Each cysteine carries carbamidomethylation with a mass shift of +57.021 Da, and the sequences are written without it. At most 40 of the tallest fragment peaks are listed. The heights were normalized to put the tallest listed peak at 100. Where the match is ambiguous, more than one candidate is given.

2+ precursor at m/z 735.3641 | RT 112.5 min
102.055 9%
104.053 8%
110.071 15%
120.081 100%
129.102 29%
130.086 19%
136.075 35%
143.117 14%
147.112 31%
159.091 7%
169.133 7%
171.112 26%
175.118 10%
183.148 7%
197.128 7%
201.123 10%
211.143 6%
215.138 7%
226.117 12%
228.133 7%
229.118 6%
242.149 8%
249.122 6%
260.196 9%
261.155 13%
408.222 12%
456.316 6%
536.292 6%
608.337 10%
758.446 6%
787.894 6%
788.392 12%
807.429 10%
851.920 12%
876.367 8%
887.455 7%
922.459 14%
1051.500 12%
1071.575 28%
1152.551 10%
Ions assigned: 102.055 imm. E | 120.081 imm. F | 129.102 y(1)-H2O | 130.086 y(1)-NH3 | 143.117 a(2) | 147.112 y(1) | 171.112 b(2) | 201.123 int(SL) | 249.122 int(FT) | 261.155 y(2) | 408.222 y(3) | 608.337 y(5) | 807.429 y(7) | 922.459 y(8) | 1051.500 y(9) | 1152.551 y(10)
Top candidate: LGFTEDAQSLFNK
Probability correct: 99%
PTMs: none
Calculated mass: 1468.7198 Da
Intensity explained: 57%
Bonds covered: 9 of 12
Protein: Interferon-induced protein with tetratricopeptide repeats 1-like (LOC115591872, A0A671UXW2)
Residues: 62-74
Observed mass: 1468.714 Da
Residues whose order the peaks leave open: L1-G2, A7-Q8, S9-L10

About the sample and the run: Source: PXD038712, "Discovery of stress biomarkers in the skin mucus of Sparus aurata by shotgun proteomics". The analysed material came from Sparus aurata. Recorded for this sample: material: skin mucus; treatment: repeated net-handling. Digestion of the proteins employed trypsin. Instrument | Q Exactive.